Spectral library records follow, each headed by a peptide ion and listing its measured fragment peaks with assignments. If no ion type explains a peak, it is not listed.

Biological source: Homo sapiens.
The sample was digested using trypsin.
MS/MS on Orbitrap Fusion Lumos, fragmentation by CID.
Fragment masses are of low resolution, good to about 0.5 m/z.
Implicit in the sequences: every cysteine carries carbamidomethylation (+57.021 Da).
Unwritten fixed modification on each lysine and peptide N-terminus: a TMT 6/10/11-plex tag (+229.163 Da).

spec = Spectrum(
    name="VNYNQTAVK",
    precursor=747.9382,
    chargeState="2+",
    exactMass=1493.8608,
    peak_list=[(329.30, 17, "b1"), (376.31, 61, "y1"), (377.33, 13, "y1 isotope"), (443.36, 14, "b2"), (475.34, 18, "y2"), (546.47, 19, "y3"), (647.48, 17, "y4"), (739.79, 100, "parent-NH3++"), (848.55, 13, "b5"), (889.57, 16, "y6"), (1119.60, 17, "b8"), (1166.71, 17, "y8")]
)
How sure: 99%

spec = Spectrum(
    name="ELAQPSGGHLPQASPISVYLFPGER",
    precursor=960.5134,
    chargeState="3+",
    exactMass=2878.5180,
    peak_list=[(458.28, 17, "y4"), (543.42, 17, "b3"), (553.88, 78, "b9++"), (605.43, 17, "y5"), (610.44, 54, "b10++"), (671.46, 34, "b4"), (722.90, 28, "b12++"), (793.04, 22, "b14-H2O++"), (830.97, 41, "y15++"), (855.42, 63, "b6"), (951.58, 40, "b8-H2O"), (969.62, 26, "b8"), (1067.64, 19, "y9"), (1106.62, 20, "b9"), (1138.17, 35, "b20++"), (1211.81, 21, "b21++"), (1219.71, 60, "b10"), (1277.76, 55, "y11"), (1364.78, 24, "y12"), (1435.86, 18, "y13"), (1660.99, 100, "y15"), (1661.96, 20, "y15 isotope")]
)
How sure: 99%

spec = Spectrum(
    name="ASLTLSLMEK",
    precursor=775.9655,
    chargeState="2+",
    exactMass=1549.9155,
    peak_list=[(301.32, 25, "b1"), (376.35, 60, "y1"), (388.27, 22, "b2"), (501.35, 37, "b3"), (505.37, 35, "y2"), (602.46, 52, "b4"), (636.45, 74, "y3"), (697.52, 28, "b5-H2O"), (715.53, 54, "b5"), (749.51, 56, "y4"), (767.05, 100, "parent-H2O++"), (802.57, 42, "b6"), (836.56, 82, "y5"), (897.77, 34, "b7-H2O"), (915.72, 22, "b7"), (949.63, 47, "y6"), (1046.80, 30, "b8"), (1050.68, 68, "y7"), (1163.75, 23, "y8"), (1175.71, 56, "b9"), (1250.84, 60, "y9")]
)
How sure: 99%